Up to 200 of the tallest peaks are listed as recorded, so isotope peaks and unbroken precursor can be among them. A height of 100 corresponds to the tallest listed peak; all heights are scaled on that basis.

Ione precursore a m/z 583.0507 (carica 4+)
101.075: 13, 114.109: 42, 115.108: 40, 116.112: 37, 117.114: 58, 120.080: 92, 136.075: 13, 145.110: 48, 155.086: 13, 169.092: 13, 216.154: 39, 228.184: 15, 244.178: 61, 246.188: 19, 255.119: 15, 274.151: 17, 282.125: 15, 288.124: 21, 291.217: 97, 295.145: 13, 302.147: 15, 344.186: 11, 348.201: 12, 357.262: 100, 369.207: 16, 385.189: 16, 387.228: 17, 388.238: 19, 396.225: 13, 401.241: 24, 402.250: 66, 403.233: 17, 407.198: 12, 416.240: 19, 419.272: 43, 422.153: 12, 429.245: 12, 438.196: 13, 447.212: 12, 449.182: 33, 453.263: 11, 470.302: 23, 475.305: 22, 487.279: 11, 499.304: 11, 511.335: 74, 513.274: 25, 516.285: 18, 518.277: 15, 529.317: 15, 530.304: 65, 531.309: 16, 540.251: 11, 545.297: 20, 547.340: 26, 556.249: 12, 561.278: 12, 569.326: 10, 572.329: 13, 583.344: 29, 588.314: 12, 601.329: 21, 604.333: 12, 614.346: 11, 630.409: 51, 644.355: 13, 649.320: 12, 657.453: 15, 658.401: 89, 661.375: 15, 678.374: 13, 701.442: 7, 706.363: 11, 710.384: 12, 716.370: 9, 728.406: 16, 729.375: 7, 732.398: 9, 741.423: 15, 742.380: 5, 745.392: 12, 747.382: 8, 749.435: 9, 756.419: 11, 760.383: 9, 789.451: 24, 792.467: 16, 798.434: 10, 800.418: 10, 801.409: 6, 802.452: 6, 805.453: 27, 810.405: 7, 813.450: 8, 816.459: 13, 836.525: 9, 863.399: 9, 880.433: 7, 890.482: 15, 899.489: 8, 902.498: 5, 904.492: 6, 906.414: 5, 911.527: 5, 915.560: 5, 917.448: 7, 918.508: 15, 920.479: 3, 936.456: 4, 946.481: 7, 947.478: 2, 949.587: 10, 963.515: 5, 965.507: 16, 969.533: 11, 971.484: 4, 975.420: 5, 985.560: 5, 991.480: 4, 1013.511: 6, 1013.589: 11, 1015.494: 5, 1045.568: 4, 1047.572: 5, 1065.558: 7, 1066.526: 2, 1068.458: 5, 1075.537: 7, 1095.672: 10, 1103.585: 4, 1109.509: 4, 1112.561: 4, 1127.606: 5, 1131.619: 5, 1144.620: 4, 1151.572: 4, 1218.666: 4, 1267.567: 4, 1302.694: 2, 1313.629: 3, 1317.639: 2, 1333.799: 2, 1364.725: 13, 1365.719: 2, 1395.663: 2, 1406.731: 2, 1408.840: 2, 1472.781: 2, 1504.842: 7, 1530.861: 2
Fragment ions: 291.217 = y1 +K[+144.1021] | 419.272 = y2 +Q | 547.340 = y3 +Q | 880.433 = y6 +ADM[+15.9949] | 244.178 = b1 +[+144.1021]-V | 357.262 = b2 +I | 511.335 = b4 +PG | 658.401 = b5 +F | 789.451 = b6 +M | 1144.620 = b10 | 402.250 = y2-NH3 | 530.304 = y3-NH3 | 745.392 = y5-CH4SO | 863.399 = y6-NH3 | 1127.606 = b10-NH3 | 630.409 = a5 | 302.147 = int(PGF) | 120.080 = F immonium | 145.110 = cleaved tag | 114.109 = reporter ion | 115.108 = reporter ion | 116.112 = reporter ion | 117.114 = reporter ion | 531.309 = y3-NH3 iso1
Likeliest peptide: [+144.1021]-VIPGFMIQGGGFTADM[+15.9949]QQK[+144.1021]
Certainty: leaning, 75%
Other candidates: [+144.1021]-VIPGFM[+15.9949]IQGGGFTADMQQK[+144.1021] (doubtful, 25%)

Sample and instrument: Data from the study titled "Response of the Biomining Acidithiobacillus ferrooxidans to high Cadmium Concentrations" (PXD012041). Species of origin: Acidithiobacillus ferrooxidans ATCC 53993. Experimental condition: strain: ATCC 53993; material: cells; itraq mix: control (114), adapted to 100 mM CdSO4 (115), 60 min shock in 75 mM CdSO4 (116). The protein sample was treated with trypsin for digestion. Measured on TripleTOF 5600.